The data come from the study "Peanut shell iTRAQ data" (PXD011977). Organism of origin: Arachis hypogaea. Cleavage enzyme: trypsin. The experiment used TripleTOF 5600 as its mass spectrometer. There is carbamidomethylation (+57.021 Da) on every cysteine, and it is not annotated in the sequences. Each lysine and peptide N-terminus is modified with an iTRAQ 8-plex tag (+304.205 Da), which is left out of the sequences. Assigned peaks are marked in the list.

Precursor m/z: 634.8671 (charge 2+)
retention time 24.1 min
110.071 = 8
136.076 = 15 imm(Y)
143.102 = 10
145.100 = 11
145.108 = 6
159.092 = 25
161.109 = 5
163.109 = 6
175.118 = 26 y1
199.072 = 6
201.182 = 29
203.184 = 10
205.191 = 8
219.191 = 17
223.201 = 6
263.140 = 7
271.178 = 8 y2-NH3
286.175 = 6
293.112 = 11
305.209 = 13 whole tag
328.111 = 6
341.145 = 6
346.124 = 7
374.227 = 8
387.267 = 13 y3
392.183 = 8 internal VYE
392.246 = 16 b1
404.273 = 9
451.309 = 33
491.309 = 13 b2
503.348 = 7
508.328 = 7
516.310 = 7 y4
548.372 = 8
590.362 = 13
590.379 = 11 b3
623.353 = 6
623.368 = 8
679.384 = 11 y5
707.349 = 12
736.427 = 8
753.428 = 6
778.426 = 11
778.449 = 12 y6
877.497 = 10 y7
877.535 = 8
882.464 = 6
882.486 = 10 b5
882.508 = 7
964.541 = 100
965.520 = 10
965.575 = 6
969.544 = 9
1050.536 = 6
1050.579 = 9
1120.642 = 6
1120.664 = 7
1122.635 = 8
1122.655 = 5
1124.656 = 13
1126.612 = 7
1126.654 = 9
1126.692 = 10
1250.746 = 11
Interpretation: SVVYEVLR
Confidence in the match: 99%
Mods: only the fixed ones; Formula: C51[13C]7H97N14[15N]O16; Cleavages seen: 6 of 7; Observed mass: 1267.720 Da; Order not shown by the fragments: V6-L7